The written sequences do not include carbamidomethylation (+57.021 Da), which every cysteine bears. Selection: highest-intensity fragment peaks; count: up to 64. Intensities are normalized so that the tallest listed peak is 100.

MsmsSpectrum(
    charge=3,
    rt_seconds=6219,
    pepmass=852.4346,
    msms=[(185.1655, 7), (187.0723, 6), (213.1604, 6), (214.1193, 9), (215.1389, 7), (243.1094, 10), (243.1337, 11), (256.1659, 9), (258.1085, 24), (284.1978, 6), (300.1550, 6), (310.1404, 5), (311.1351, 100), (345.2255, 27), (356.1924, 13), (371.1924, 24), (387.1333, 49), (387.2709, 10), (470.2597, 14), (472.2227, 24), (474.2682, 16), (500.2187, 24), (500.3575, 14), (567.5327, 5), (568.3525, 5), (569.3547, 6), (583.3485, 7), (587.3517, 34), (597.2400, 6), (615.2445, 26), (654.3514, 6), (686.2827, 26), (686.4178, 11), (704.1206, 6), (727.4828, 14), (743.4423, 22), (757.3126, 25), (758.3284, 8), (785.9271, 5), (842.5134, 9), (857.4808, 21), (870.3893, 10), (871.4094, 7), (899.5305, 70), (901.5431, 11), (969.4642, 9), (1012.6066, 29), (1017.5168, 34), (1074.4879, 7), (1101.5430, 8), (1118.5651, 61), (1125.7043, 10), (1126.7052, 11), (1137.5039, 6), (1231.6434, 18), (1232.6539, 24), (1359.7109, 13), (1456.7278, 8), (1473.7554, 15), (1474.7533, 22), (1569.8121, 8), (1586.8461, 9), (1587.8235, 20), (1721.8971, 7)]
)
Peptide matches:
1. [Gln->pyro-Glu]-QSGMIDAALVLNQLTCNGVLEGIR (fairly high)
PTMs: cyclisation to pyroglutamate on the N-terminus
Mass error: -2.5 ppm
Matched intensity: 62%
Bond coverage: 17 of 23
Precursor neutral mass: 2554.282 Da
Order not fixed by the main ion series: Q1-M4, L9-V10, G22-R24
Annotation: 345.2255 y3, 474.2682 y4, 587.3517 y5, 686.4178 y6, 743.4423 y7, 857.4808 y8, 1017.5168 y9, 1118.5651 y10, 1231.6434 y11, 1359.7109 y12, 1473.7554 y13, 1586.8461 y14, 387.1333 b4, 500.2187 b5, 615.2445 b6, 686.2827 b7, 757.3126 b8, 969.4642 b10, 1101.5430 y10-17, 1456.7278 y13-17, 1569.8121 y14-17, 597.2400 b6-18, 472.2227 a5, 185.1655 int. LV-28, 187.0723 int. DA, 213.1604 int. LV, 215.1389 int. LT, 243.1094 int. NQ, 243.1337 int. LE, 256.1659 int. AAL, 258.1085 int. DAA, 284.1978 int. ALV, 300.1550 int. IDA, 356.1924 int. LNQ, 371.1924 int. IDAA, 1232.6539 y11+i, 1474.7533 y13+i
Apparently also in the isolation window: VNPTELEQYNIEILGDNLIVIR (3+), giving 214.1193 b2, 387.2709 y3, 500.3575 y4, 654.3514 b6, 727.4828 y6, 842.5134 y7, 899.5305 y8, 1125.7043 y10

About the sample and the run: Digest: trypsin. These are HCD spectra.